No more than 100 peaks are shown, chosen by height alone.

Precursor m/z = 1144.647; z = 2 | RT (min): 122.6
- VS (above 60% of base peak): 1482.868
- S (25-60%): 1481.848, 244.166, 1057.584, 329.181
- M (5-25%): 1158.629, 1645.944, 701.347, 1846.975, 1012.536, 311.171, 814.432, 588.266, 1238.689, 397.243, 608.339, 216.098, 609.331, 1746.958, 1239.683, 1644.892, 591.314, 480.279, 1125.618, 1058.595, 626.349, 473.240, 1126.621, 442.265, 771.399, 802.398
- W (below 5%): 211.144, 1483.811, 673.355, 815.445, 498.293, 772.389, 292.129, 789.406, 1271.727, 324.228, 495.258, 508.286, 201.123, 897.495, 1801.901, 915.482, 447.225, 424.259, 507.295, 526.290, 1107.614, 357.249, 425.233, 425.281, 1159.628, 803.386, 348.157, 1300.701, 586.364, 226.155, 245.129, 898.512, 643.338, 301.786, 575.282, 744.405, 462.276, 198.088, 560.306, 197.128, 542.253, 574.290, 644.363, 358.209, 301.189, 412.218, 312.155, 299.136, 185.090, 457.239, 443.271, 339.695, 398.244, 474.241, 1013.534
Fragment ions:
1481.85 y13
244.17 y2
1057.58 y9
329.18 b3
1158.63 y10
701.35 PFIDDI internal
311.17 b3-H2O
588.27 PFIDD internal
216.10 b2
1644.89 y14
1058.60 y9 M+1
626.35 b6-H2O
473.24 PFID internal
442.27 b4
789.41 b7-H2O
1271.73 y11
324.23 PLL internal
1801.90 b16-NH3
915.48 y16-NH3(2+)
424.26 b4-H2O
526.29 b5-NH3
357.25 y3
425.23 b4-NH3
1159.63 y10 M+1
226.16 y2-H2O
198.09 b2-H2O
644.36 b6
358.21 PFI internal
301.19 a3
312.16 b3-NH3
443.27 b4 M+1
474.24 PFID internal M+1
Best hit: QSLLTTYPLLTPFIDDIIPK
How sure: 0.99
Runners-up: none in contention
Modifications: none | Protein match: Translation machinery-associated protein 20 (SMACR_03761, A0A8S8ZH57) | Protein positions: 24-43 | Organism: Sordaria macrospora | Precursor neutral mass: 2287.279 Da

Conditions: Source species: Sordaria macrospora. Recorded for this sample: strain: R19027 (wild type); genotype: wild type; genome: PRJNA391581; material: mycelium; time: 7 days; medium: BMM liquid medium; method: trypsin digestion, pH 8. Proteins were cut into peptides with trypsin.